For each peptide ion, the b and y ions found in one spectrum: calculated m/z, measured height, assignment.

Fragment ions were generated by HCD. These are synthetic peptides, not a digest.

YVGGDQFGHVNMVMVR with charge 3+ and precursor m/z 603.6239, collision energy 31
{175.119, 344} y1+
{263.139, 294} b2+
{274.187, 73} y2+
{320.160, 103} b3+
{405.228, 216} y3+
{492.209, 4} b5+
{493.257, 223} y8++
{504.296, 46} y4+
{521.768, 36} y9++
{530.746, 16} b10++
{595.302, 143} y10++
{635.337, 70} y5+
{659.331, 136} y11++
{716.845, 76} y12++
{745.356, 108} y13++
{749.380, 364} y6+
{773.866, 1000} y14++
{823.401, 203} y15++
{848.448, 286} y7+
{961.416, 4} b9+
{985.507, 118} y8+
{1042.528, 272} y9+
{1189.597, 93} y10+

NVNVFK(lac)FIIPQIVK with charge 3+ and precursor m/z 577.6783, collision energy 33
{147.113, 61} y1+
{214.119, 264} b2+
{246.181, 53} y2+
{292.692, 81} y5++
{328.162, 148} b3+
{359.265, 112} y3+
{387.711, 31} b6++
{427.230, 227} b4+
{487.324, 26} y4+
{574.298, 105} b5+
{584.377, 1000} y5+
{697.461, 324} y6+
{774.414, 143} b6+
{810.545, 186} y7+
{921.483, 95} b7+
{957.613, 181} y8+
{1034.567, 20} b8+
{1157.729, 28} y9+
{1304.798, 20} y10+

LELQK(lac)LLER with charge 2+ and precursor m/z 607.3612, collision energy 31
{175.119, 281} y1+
{243.134, 1000} b2+
{265.668, 4} y4++
{304.162, 245} y2+
{356.218, 107} b3+
{365.727, 41} y5++
{399.242, 10} b6++
{417.246, 334} y3+
{429.756, 102} y6++
{455.784, 1} b7++
{484.277, 45} b4+
{486.298, 171} y7++
{530.330, 468} y4+
{550.819, 9} y8++
{684.393, 45} b5+
{730.446, 718} y5+
{797.477, 22} b6+
{858.504, 593} y6+
{910.561, 4} b7+
{971.588, 798} y7+
{1039.603, 2} b8+
{1100.631, 195} y8+

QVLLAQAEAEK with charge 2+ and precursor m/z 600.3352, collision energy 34
{147.113, 168} y1+
{228.134, 362} b2+
{276.155, 89} y2+
{341.218, 193} b3+
{347.193, 250} y3+
{454.302, 14} b4+
{476.235, 163} y4+
{547.272, 300} y5+
{675.331, 290} y6+
{746.368, 1000} y7+
{859.452, 526} y8+
{972.536, 732} y9+
{1071.604, 38} y10+

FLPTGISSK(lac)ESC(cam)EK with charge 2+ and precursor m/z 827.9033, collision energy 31
{147.113, 1000} y1+
{261.160, 796} b2+
{276.155, 61} y2+
{459.260, 93} b4+
{516.282, 299} b5+
{523.218, 223} y4+
{598.777, 155} y10++
{652.261, 539} y5+
{697.827, 229} y12++
{754.851, 263} b13++
{1003.546, 270} b9+
{1026.441, 19} y8+
{1196.546, 344} y10+
{1394.647, 26} y12+

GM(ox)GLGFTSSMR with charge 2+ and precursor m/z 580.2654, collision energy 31
{175.119, 568} y1+
{205.064, 343} b2+
{262.086, 480} b3+
{364.673, 50} y6++
{375.170, 150} b4+
{432.191, 45} b5+
{478.237, 76} y9++
{480.223, 292} y4+
{579.260, 442} b6+
{581.271, 1000} y5+
{728.340, 254} y6+
{785.361, 789} y7+
{854.371, 11} b9+
{898.445, 93} y8+
{955.467, 525} y9+

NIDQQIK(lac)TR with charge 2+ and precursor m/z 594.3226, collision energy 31
{175.119, 397} y1+
{228.134, 421} b2+
{276.167, 245} y2+
{295.187, 12} y4++
{343.161, 157} b3+
{359.216, 25} y5++
{471.220, 77} b4+
{476.283, 360} y3+
{589.367, 333} y4+
{599.278, 26} b5+
{717.425, 289} y5+
{845.484, 261} y6+
{960.511, 1000} y7+

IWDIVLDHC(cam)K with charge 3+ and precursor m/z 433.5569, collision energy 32
{147.113, 1000} y1+
{222.605, 8} y3++
{307.143, 22} y2+
{336.660, 9} y5++
{386.195, 55} y6++
{415.198, 102} b3+
{442.737, 14} y7++
{444.202, 42} y3+
{500.250, 25} y8++
{528.282, 11} b4+
{559.229, 44} y4+
{672.313, 79} y5+
{740.434, 1} b6+
{884.466, 13} y7+
{999.493, 22} y8+

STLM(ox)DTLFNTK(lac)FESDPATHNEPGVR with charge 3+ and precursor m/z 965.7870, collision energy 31
{175.119, 501} y1+
{189.087, 220} b2+
{302.171, 447} b3+
{404.707, 46} y7++
{428.262, 841} y4+
{490.749, 28} y9++
{539.275, 501} y10++
{557.304, 247} y5+
{640.305, 46} y12++
{665.281, 76} b6+
{671.347, 415} y6+
{704.826, 29} y13++
{778.360, 367} y14++
{778.365, 367} b7+
{808.406, 167} y7+
{878.418, 308} y15++
{909.454, 210} y8+
{925.434, 15} b8+
{928.942, 231} y16++
{980.491, 146} y9+
{985.964, 311} y17++
{1039.476, 117} b9+
{1059.498, 475} y18++
{1077.544, 1000} y10+
{1116.040, 163} y19++
{1140.524, 61} b10+
{1166.564, 346} y20++
{1192.571, 166} y11+
{1224.077, 355} y21++
{1279.603, 43} y12+
{1297.595, 122} y22++
{1311.587, 16} b23++
{1404.661, 9} y24++
{1408.645, 247} y13+
{1555.714, 191} y14+
{1755.830, 50} y15+

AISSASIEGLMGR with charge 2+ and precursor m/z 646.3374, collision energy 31
{175.119, 907} y1+
{185.128, 727} b2+
{232.140, 292} y2+
{272.160, 413} b3+
{359.193, 134} b4+
{363.181, 136} y3+
{430.230, 118} b5+
{467.245, 126} y9++
{476.265, 53} y4+
{517.262, 94} b6+
{533.286, 639} y5+
{630.346, 40} b7+
{662.329, 648} y6+
{759.388, 12} b8+
{775.413, 284} y7+
{816.410, 13} b9+
{862.445, 826} y8+
{929.494, 254} b10+
{933.482, 401} y9+
{1020.514, 375} y10+
{1060.534, 54} b11+
{1107.546, 1000} y11+